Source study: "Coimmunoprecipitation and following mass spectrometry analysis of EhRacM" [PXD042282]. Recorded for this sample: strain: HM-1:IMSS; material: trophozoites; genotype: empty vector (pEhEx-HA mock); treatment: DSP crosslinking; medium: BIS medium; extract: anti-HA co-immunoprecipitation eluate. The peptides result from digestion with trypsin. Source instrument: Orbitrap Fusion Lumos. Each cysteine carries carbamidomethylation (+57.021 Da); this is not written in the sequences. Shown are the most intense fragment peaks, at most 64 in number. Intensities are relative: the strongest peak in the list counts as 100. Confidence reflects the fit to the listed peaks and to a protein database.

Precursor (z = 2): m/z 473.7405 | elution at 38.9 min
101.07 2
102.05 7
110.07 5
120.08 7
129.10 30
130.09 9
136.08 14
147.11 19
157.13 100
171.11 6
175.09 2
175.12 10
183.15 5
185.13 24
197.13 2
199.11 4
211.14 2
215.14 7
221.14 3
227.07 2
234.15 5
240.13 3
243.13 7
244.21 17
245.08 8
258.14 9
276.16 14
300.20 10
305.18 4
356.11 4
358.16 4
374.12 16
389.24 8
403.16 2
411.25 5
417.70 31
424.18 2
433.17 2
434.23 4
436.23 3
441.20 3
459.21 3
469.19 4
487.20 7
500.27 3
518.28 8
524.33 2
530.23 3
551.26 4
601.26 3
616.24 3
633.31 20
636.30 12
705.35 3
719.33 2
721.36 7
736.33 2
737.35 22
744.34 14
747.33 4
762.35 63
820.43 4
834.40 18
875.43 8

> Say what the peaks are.
m/z 147.11: y1
m/z 276.16: y2
m/z 389.24: y3
m/z 518.28: y4
m/z 633.31: y5
m/z 762.35: y6
m/z 875.43: y7
m/z 185.13: b2
m/z 129.10: y1-H2O
m/z 130.09: y1-NH3
m/z 258.14: y2-H2O
m/z 500.27: y4-H2O
m/z 744.34: y6-H2O
m/z 157.13: a2
m/z 215.14: LE-CO internal
m/z 227.07: ED-H2O internal
m/z 243.13: LE internal
m/z 245.08: ED internal
m/z 356.11: EDE-H2O internal
m/z 358.16: LED internal
m/z 374.12: EDE internal
m/z 487.20: LEDE internal
m/z 102.05: E immonium

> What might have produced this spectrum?
#1 ALEDEIEK [99%]

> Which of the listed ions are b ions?
b2.